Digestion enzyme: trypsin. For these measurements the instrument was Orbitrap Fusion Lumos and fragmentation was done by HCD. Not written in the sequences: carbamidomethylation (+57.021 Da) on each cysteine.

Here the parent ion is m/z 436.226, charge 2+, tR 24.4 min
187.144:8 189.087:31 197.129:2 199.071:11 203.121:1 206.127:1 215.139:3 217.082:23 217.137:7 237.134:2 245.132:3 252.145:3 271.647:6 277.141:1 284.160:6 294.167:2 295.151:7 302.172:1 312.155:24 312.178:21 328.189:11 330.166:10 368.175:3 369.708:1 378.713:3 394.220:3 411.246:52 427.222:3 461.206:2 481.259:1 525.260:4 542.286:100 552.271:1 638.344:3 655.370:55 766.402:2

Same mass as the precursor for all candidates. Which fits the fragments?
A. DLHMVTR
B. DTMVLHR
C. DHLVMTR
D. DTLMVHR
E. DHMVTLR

Pick D, DTLMVHR. Matched b and y fragment ions: 1 for A, 5 for B, 1 for C, 10 for D and 1 for E.

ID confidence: near certain
Peak assignments: 312.178 [y2 +HR]; 411.246 [y3 +V]; 542.286 [y4 +M]; 271.647 [y4++]; 655.370 [y5 +L]; 328.189 [y5++]; 378.713 [y6++ +T]; 217.082 [b2 +DT]; 330.166 [b3 +L]; 461.206 [b4 +M]; 294.167 [y2-H2O]; 295.151 [y2-NH3]; 394.220 [y3-NH3]; 525.260 [y4-NH3]; 638.344 [y5-NH3]; 369.708 [y6-H2O++]; 199.071 [b2-H2O]; 312.155 [b3-H2O]; 189.087 [a2]; 302.172 [a3]; 427.222 [precursor-H2O++]; 187.144 [internal TL-CO]; 197.129 [internal TL-H2O]; 215.139 [internal TL]; 217.137 [internal LM-CO]; 237.134 [internal VH]; 245.132 [internal LM]; 368.175 [internal MVH]; 481.259 [internal LMVH]